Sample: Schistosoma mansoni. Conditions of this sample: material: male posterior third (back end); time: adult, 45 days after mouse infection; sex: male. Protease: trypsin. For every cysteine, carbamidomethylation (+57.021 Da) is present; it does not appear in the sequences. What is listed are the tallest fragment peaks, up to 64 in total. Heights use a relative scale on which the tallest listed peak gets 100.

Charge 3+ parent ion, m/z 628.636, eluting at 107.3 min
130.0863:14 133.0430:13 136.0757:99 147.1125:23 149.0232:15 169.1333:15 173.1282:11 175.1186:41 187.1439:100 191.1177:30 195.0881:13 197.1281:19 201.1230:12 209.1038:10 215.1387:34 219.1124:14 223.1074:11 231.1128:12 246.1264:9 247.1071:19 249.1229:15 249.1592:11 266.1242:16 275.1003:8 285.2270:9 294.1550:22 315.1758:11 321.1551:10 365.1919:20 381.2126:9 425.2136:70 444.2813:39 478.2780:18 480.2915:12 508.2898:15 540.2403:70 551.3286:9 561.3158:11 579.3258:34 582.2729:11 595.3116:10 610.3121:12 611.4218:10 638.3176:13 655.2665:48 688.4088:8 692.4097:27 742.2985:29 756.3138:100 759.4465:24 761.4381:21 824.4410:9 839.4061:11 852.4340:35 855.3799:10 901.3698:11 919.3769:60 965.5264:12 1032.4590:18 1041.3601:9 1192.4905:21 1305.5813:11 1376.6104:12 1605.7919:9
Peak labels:
y1 +R 175.1186
y3 +SY 425.2136
y4 +D 540.2403
y5 +D 655.2665
y6 +T 756.3138
y7 +Y 919.3769
y8 +L 1032.4590
y9 +C 1192.4905
y10 +I 1305.5813
y11 +A 1376.6104
b2 +TL 215.1387
b5 +VGH 508.2898
b6 +A 579.3258
b7 +I 692.4097
b8 +C 852.4340
b9 +L 965.5264
y2-NH3 321.1551
y7-H2O 901.3698
b2-H2O 197.1281
b6-H2O 561.3158
a2 187.1439
a5 480.2915
a6 551.3286
a8 824.4410
internal GH 195.0881
internal HA 209.1038
internal GHA 266.1242
internal VGH 294.1550
internal VGHA 365.1919
immonium C(cam) 133.0430
immonium Y 136.0757
Candidates:
1. TLVGHAICLYTDDSYR (prob. 99%)
Modified residues: only the fixed ones; Elemental formula: C82H126N22O27S; Calculated mass: 1882.8883 Da; Bond coverage: 11 of 15; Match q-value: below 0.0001; Source protein: Rab GDP dissociation inhibitor (G4VC25); Organism: Schistosoma mansoni